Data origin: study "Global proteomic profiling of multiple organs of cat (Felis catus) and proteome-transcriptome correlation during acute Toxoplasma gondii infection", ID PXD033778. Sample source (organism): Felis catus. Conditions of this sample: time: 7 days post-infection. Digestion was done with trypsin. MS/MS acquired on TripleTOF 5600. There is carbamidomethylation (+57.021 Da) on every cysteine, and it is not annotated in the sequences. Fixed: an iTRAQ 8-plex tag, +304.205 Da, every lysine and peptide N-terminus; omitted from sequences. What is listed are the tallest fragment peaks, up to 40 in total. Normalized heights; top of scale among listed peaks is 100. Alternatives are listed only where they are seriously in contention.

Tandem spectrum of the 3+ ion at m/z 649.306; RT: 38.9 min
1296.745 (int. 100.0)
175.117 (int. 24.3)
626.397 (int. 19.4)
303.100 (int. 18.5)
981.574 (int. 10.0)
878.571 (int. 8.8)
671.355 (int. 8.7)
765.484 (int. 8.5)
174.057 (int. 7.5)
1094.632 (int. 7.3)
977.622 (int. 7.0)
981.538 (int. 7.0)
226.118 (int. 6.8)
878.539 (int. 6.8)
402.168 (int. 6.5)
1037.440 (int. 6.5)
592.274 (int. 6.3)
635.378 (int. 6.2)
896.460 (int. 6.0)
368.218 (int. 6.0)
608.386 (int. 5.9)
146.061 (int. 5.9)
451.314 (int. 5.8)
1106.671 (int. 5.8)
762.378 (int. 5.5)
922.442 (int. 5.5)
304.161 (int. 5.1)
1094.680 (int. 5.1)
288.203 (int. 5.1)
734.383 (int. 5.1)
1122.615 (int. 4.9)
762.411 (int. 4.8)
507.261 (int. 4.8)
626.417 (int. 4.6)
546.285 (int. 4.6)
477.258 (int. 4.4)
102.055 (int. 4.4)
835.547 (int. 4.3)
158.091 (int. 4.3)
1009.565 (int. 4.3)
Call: GDDGIFDDNFIEER, good
Elemental formula: C77[13C]7H124N21[15N]O31; Monoisotopic mass: 1944.9008 Da; Measured neutral mass: 1944.896 Da
Matched peaks:
175.117 → y1
304.161 → y2
546.285 → y4
1037.440 → y8
477.258 → b2
592.274 → b3
762.378 → b5
158.091 → y1-NH3
102.055 → E immonium